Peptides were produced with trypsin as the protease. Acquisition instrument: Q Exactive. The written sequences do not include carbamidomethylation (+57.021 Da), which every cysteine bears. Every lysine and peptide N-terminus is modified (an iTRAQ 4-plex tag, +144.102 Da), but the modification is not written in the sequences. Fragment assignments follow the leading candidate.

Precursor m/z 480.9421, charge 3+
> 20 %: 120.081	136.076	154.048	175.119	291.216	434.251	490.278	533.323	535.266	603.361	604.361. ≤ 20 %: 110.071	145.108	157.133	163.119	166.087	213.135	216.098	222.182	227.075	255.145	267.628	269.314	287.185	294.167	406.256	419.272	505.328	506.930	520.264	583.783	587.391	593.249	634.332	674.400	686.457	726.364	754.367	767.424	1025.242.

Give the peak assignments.
175.119: y1 | 490.278: y4 | 603.361: y5 | 674.400: y6 | 287.185: b2 | 434.251: b3 | 533.323: b4 | 604.361: b5 | 767.424: b6 | 255.145: y2-NH3 | 406.256: a3 | 505.328: a4 | 120.081: imm F | 136.076: imm Y | 145.108: tag ion

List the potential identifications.
AAFVAYALAFPR - almost certain